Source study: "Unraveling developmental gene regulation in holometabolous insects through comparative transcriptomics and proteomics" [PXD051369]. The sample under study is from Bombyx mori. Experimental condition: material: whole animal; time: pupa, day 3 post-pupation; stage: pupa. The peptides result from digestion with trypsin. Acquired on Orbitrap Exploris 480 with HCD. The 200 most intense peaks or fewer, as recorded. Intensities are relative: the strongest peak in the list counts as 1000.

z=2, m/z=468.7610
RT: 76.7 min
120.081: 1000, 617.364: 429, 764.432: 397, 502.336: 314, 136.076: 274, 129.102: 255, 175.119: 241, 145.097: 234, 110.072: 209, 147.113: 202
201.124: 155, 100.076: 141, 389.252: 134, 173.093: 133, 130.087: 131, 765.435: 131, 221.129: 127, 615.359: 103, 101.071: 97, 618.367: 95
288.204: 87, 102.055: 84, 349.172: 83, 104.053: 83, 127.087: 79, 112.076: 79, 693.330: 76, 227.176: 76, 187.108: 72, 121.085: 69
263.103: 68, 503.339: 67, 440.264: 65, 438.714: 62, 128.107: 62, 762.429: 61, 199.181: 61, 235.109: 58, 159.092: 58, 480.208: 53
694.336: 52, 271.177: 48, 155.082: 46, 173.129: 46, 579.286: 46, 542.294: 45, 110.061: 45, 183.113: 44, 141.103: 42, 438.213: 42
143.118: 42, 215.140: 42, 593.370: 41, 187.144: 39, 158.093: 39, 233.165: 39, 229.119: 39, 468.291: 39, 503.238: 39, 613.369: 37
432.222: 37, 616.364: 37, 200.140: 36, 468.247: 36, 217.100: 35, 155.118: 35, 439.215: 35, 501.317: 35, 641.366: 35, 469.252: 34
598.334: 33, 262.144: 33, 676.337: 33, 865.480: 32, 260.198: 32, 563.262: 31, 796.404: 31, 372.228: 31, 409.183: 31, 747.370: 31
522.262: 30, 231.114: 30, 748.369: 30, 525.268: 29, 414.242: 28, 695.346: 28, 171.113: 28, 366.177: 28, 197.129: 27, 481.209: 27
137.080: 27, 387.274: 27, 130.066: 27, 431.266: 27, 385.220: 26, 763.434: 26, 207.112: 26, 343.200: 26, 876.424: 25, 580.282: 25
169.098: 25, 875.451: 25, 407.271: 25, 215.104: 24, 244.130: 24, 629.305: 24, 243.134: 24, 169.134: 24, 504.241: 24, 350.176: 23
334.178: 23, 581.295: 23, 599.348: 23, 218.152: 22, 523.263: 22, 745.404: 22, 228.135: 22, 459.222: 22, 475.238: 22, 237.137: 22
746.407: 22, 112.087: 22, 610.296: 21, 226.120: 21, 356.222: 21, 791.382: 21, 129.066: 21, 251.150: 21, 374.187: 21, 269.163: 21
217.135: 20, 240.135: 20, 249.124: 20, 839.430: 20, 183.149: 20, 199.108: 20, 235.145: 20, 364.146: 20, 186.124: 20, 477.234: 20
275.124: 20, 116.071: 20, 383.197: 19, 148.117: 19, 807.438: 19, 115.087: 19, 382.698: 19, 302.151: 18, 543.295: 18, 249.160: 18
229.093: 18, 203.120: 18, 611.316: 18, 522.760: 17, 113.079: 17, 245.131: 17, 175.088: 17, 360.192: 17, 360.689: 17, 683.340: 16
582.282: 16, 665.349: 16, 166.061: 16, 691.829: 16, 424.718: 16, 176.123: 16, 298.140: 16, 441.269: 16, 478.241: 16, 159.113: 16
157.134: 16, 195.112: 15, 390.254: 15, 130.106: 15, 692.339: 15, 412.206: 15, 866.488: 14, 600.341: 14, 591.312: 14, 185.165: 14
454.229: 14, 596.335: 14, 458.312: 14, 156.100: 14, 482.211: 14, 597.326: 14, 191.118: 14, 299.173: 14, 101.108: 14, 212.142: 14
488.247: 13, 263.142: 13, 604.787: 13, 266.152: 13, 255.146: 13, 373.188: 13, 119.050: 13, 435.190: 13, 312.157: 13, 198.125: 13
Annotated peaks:
  112.087 Imm-R-NH3
  120.081 Imm-F
  121.085 Imm-F isotope
  145.097 a2
  155.082 b2-H2O
  158.093 y1-NH3
  173.093 b2
  175.119 y1
  176.123 y1 isotope
  187.144 int(IT-CO)
  197.129 int(IT-H2O)
  201.124 int(DI-CO)
  215.140 int(IT)
  221.129 int(TF-CO)
  229.119 int(DI)
  231.114 int(TF-H2O)
  235.109 int(FD-CO)
  249.124 int(TF)
  263.103 int(FD)
  271.177 y2-NH3
  288.204 y2
  302.151 b3-H2O
  372.228 y3-NH3
  389.252 y3
  390.254 y3 isotope
  435.190 b4
  477.234 int(TFDI)
  502.336 y4
  503.339 y4 isotope
  599.348 y5-H2O
  600.341 y5-NH3
  617.364 y5
  618.367 y5 isotope
  764.432 y6
  765.435 y6 isotope
  865.480 y7
  866.488 y7 isotope
Peptide call: ATFDITIR - confident, 99%
Molecular formula: C42H69N11O13
Calculated mass: 935.5076 Da
Error: -0.2 ppm
Matched intensity: 43%
Cleavages seen: 7 of 7
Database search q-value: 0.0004
From protein: Aminopeptidase N3 (APN3, Q8T7M0)
Residues: 212-219
Taxon: Bombyx mori
Measured neutral mass: 935.507 Da
Stretches of unproven order: none